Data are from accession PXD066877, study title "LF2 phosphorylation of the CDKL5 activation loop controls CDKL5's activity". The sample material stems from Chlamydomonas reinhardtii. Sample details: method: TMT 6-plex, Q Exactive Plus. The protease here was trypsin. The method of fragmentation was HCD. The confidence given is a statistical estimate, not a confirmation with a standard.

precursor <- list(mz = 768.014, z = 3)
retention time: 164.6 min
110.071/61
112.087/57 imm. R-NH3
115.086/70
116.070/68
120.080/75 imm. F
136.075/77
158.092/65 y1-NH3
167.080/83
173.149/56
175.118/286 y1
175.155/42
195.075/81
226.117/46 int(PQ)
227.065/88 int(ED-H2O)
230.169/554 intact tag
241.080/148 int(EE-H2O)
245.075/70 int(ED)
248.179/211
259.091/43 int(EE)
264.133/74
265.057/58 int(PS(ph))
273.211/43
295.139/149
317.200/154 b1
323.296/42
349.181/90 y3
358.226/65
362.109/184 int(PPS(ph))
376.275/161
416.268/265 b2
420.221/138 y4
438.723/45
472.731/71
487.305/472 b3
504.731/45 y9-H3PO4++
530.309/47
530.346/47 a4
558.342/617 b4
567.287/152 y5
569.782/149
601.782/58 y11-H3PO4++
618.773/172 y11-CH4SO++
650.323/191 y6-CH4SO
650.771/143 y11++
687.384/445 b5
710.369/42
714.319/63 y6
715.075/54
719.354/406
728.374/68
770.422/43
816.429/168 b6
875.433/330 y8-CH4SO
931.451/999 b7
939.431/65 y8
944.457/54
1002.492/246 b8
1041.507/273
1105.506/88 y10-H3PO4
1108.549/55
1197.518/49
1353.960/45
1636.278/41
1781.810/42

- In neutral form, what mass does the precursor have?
  First m/z − 1.00728, then × 3: 2301.020 Da.

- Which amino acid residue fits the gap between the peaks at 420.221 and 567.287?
  The observed gap, 147.066, agrees with the residue mass of phenylalanine (F), 147.068.

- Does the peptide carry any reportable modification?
  Yes, modified as follows: a TMT 6/10/11-plex tag on the N-terminus, phosphorylation on S11 and oxidation on M14.

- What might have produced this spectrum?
  (tmt)-SVAAEEDAPPS(ph)PQM(ox)FASSR, probability 0.99

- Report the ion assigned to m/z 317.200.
  m/z: 317.200 | Ion: b1 | Description: the first residue (S), charge 1+

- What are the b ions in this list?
  b1, b2, b3, b4, b5, b6, b7 and b8.

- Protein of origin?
  Uncharacterized protein (CHLRE_12g486208v5, A0A2K3D2E8), residues 200 to 218.

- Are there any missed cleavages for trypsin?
  Zero.